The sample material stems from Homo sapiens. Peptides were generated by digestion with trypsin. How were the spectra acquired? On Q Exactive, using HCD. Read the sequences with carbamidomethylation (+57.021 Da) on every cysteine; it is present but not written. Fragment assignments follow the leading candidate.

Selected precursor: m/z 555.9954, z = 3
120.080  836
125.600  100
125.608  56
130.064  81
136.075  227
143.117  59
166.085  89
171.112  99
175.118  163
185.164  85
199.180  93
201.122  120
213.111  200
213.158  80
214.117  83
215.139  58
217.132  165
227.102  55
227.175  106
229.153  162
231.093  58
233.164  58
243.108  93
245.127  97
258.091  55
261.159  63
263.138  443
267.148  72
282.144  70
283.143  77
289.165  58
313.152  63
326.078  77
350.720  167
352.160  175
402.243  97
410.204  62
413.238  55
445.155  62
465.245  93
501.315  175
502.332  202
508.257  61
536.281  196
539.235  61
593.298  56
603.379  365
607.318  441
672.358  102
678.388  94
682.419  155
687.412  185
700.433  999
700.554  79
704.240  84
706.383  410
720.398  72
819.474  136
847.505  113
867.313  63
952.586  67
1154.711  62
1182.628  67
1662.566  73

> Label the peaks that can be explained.
y1+ +R 175.118, y4+ +TLI 502.332, y5+ +T 603.379, y6+ +P 700.433, y6++ 350.720, y7+ +F 847.505, b3+ +VDH 352.160, b4+ +L 465.245, b5+ +A 536.281, b6+ +A 607.318, b7+ +V 706.383, b8+ +L 819.474, y6-H2O+ 682.419, a7+ 678.388, AV-CO internal 143.117, AV internal 171.112, VL-CO internal 185.164, LI-CO internal 199.180, VL internal 213.158, TL internal 215.139, FP-CO internal 217.132, LI internal 227.175, LF-CO internal 233.164, FP internal 245.127, LF internal 261.159, PTTL internal 413.238, immonium F 120.080

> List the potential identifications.
VDHLAAVLFPTTLIR
Probability correct: 99%

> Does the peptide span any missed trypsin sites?
Missed sites: 0.

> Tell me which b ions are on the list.
b3, b4, b5, b6, b7 and b8.

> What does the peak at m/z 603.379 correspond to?
m/z 603.379 is identified as y5+, representing the last 5 residues (TTLIR), charge 1+.

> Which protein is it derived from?
Protein LEG1 homolog (LEG1, Q6P5S2), residues 244 to 258.